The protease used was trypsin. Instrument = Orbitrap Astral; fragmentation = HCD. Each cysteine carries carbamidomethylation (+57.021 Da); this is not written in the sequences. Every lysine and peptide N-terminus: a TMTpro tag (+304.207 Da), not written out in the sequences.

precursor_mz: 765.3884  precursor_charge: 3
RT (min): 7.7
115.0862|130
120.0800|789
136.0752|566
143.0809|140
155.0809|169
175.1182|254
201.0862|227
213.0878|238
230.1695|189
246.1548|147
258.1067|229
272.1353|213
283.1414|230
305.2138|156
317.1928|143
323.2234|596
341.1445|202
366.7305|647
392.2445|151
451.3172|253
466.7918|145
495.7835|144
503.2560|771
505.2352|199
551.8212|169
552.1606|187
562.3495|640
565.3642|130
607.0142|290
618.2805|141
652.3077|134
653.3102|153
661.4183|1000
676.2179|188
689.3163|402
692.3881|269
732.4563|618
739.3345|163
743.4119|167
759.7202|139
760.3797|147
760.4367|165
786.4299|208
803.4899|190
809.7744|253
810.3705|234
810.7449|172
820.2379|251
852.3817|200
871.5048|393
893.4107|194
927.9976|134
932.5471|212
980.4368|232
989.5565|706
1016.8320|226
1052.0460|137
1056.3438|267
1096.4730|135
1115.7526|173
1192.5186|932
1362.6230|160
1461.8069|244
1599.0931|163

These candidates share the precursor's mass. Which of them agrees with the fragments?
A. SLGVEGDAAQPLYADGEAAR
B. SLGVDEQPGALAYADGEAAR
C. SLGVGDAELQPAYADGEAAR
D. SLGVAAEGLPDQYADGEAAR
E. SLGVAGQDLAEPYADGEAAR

SLGVAAEGLPDQYADGEAAR, listed as D.

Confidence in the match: firm
Fragment assignments:
115.0862 internal AA-CO
136.0752 Y immonium
143.0809 internal AA
175.1182 y1
201.0862 internal AE
213.0878 internal PD
246.1548 y2
258.1067 internal AEG
305.2138 whole tag
317.1928 y3
341.1445 internal PDQ
392.2445 b1
503.2560 y5
562.3495 b3
618.2805 y6
653.3102 y12^2
661.4183 b4
689.3163 y7
732.4563 b5
759.7202 p-NH3^3
803.4899 b6
852.3817 y8
980.4368 y9
989.5565 b8
1192.5186 y11
1362.6230 y13